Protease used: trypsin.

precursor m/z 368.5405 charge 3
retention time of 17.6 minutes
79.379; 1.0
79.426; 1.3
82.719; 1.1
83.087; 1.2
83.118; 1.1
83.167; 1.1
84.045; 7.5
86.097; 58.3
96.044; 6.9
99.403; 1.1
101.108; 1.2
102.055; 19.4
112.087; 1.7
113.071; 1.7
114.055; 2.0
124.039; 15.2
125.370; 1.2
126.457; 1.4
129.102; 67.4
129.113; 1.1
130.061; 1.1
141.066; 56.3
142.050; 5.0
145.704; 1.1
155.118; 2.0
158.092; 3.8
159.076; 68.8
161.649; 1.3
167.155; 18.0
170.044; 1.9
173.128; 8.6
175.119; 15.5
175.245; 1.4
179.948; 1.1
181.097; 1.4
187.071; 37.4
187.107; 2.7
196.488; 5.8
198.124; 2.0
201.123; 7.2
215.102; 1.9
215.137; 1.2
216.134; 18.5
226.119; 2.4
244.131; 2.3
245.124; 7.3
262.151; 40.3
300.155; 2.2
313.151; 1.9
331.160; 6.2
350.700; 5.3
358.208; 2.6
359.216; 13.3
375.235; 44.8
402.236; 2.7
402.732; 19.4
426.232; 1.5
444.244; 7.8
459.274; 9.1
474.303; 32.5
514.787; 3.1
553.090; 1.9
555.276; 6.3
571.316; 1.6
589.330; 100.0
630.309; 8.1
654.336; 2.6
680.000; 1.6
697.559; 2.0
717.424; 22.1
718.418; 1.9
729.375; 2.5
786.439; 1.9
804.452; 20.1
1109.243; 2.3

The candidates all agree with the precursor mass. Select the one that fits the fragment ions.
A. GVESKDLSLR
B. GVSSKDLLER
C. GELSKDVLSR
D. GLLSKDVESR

Option C. The number of matched b and y ions is 3 for A, 3 for B, 14 for C and 2 for D.

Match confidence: almost certain, 99%
Ions assigned: 175.119 y1+; 262.151 y2+; 375.235 y3+; 474.303 y4+; 589.330 y5+; 717.424 y6+; 359.216 y6++; 804.452 y7+; 402.732 y7++; 459.274 y8++; 187.071 b2+; 300.155 b3+; 630.309 b6+; 729.375 b7+; 158.092 y1-NH3+; 245.124 y2-NH3+; 358.208 y3-NH3+; 571.316 y5-H2O+; 350.700 y6-NH3++; 786.439 y7-H2O+; 514.787 y9-H2O++; 159.076 a2+; 173.128 internal-LS-CO; 187.107 internal-DV-CO; 198.124 internal-SK-H2O; 201.123 internal-LS; 215.102 internal-DV; 216.134 internal-SK; 244.131 internal-KD; 313.151 internal-SKD-H2O; 331.160 internal-SKD; 444.244 internal-LSKD; 84.045 imm(E-H2O); 86.097 imm(L/I); 101.108 imm(K); 102.055 imm(E); 112.087 imm(R-NH3); 129.113 imm(R)